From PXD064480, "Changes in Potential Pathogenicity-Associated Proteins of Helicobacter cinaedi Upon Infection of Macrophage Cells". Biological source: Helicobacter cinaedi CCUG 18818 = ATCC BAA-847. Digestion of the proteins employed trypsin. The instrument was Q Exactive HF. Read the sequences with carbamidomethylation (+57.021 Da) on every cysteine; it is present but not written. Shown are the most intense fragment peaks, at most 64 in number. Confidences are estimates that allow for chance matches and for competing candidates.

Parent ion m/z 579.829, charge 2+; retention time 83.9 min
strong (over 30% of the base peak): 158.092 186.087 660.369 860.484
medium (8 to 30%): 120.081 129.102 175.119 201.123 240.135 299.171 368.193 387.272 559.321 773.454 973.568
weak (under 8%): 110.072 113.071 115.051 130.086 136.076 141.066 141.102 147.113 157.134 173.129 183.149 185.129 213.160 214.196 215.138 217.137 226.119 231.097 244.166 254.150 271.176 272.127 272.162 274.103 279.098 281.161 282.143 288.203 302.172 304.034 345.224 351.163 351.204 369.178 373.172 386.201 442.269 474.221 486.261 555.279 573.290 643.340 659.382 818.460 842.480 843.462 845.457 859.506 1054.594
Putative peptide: NAISITGN(deam)VLR (98%)
Explained intensity: 79%
Cleavages seen: 8 of 10
Observed mass: 1157.643 Da
Order taken from the database: N1-A2, G7-N8
Peak annotations: 860.484: y(8), 158.092: a(2), 186.087: b(2), 660.369: y(6), 973.568: y(9), 299.171: b(3), 387.272: y(3), 773.454: y(7), 175.119: y(1), 559.321: y(5), 201.123: internal IS, 368.193: b(4)-H2O, 282.143: b(3)-NH3, 173.129: internal IS-CO, 281.161: b(3)-H2O, 271.176: a(3), 842.480: y(8)-H2O, 386.201: b(4), 254.150: internal AIS-H2O, 157.134: internal AI-CO, 288.203: y(2), 843.462: y(8)-NH3, 274.103: internal TGN(deam), 373.172: internal TGN(deam)V, 369.178: b(4)-NH3, 215.138: internal IT, 643.340: y(6)-NH3, 272.162: internal AIS, 302.172: internal SIT, 185.129: internal AI, 272.127: internal GN(deam)V, 213.160: internal VL